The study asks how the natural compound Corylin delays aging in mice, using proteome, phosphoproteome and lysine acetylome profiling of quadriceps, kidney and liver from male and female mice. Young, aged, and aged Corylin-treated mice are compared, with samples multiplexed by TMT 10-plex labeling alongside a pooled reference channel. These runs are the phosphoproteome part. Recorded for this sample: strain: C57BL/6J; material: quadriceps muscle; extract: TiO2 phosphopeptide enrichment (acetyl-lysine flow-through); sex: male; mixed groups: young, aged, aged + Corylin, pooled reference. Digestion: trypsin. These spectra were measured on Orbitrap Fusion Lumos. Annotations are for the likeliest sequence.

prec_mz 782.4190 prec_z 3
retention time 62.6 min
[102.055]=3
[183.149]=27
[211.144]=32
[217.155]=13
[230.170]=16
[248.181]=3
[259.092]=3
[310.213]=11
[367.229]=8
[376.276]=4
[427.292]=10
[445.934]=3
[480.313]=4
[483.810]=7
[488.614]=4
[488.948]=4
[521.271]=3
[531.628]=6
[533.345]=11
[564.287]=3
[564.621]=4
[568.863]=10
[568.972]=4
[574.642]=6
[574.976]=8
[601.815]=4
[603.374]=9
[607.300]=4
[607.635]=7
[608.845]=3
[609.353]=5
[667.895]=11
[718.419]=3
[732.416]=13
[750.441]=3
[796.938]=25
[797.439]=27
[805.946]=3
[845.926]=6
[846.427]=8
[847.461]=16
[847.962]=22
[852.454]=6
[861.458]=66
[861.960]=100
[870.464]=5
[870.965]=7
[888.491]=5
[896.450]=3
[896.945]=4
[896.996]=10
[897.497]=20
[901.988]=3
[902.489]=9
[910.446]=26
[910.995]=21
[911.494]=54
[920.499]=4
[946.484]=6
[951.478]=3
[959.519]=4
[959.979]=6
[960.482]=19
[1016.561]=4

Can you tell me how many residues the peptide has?
16 amino acid residues.

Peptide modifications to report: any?
Yes, list a TMT 6/10/11-plex tag on the N-terminus, a TMT 6/10/11-plex tag on K4 and phosphorylation on S7.

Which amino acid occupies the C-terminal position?
Valine (V)

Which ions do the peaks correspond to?
- 861.960: b11-H3PO4²⁺ 13C
- 861.458: b11-H3PO4²⁺
- 797.439: b10-H3PO4²⁺ 13C
- 910.446: b11²⁺
- 796.938: b10-H3PO4²⁺
- 910.995: b12-H3PO4²⁺
- 230.170: intact tag
- 217.155: y2
- 732.416: b9-H3PO4²⁺
- 667.895: b8-H3PO4²⁺
- 533.345: b5²⁺
- 310.213: internal VPL
- 568.863: b6²⁺
- 427.292: y4
- 603.374: b7-H3PO4²⁺
- 846.427: b10²⁺ 13C
- 367.229: b1
- 483.810: b4²⁺
- 845.926: b10²⁺
- 959.979: b12²⁺
- 609.353: b3
- 480.313: b2
- 959.519: b13-H3PO4²⁺
- 102.055: immonium E

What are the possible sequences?
[TMT6plex]-HLEK[TMT6plex]VAS[Phospho]EEEEVPLVV - very high

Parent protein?
Synaptopodin (Synpo, Q8CC35), residues 252 to 267.

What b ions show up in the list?
b1, b2, b3, b4, b5, b6, b10, b11 and b12.

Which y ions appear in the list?
y2 and y4.

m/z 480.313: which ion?
For m/z 480.313, the assignment is b2: the first 2 residues (HL), charge 1+.